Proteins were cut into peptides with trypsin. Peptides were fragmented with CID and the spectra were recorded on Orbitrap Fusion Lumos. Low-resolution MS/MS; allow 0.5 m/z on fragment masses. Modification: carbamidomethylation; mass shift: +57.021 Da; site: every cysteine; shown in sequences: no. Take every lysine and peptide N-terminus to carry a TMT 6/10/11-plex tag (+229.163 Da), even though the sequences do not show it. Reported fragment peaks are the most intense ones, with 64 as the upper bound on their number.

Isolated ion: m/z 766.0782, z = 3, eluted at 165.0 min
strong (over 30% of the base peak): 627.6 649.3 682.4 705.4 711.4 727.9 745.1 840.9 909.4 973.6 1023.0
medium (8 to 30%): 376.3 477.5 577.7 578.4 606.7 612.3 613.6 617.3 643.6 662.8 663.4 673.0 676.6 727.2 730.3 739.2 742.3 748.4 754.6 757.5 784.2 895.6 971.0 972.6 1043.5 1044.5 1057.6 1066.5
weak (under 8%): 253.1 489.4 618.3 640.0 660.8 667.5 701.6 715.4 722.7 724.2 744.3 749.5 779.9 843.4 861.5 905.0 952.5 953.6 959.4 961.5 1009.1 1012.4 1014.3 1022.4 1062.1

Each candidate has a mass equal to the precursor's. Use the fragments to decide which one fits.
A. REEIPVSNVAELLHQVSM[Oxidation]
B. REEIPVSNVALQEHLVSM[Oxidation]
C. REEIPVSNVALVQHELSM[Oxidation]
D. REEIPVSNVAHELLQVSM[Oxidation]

Answer: A
Match counts for b and y ions: 18 for A, 11 for B, 11 for C and 12 for D.

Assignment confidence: 0.99
Peak identities: y2 = 253.1; b6^2 = 477.5; b8^2 = 577.7; b14^3 = 606.7; y5 = 617.3; y5+i = 618.3; b9^2 = 627.6; b15^3 = 649.3; b10^2 = 662.8; b16^3 = 682.4; b17^3 = 711.4; b11^2 = 727.2; y6 = 730.3; b4 = 757.5; b12^2 = 784.2; b13^2 = 840.9; y7 = 843.4; b14^2 = 909.4; y8 = 972.6; b16^2 = 1023.0; y9 = 1043.5; b17^2 = 1066.5